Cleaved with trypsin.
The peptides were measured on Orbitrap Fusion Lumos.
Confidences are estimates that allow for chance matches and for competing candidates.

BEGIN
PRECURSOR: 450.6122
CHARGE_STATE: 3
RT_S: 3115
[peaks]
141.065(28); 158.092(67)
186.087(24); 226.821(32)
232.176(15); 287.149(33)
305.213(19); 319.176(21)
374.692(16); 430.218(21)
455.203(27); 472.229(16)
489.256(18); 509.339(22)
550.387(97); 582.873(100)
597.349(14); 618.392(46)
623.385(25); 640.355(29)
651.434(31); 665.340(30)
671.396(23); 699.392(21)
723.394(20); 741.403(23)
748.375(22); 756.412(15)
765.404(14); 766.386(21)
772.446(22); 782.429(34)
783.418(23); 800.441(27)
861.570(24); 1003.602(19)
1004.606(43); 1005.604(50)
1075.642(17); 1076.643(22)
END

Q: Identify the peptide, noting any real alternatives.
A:
1. NAFRPLTVK[+304.2071], probability 99%

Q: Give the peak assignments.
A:
a2	158.09
b2	186.09
whole tag	305.21
b4-17	472.23
b4	489.26
y6^2	509.34
y2	550.39
y7^2	582.87
y8^2	618.39
y3	651.43
a6	671.40
b6	699.39
a7	772.45
b7-18	782.43
b7-17	783.42
b7	800.44
y5	861.57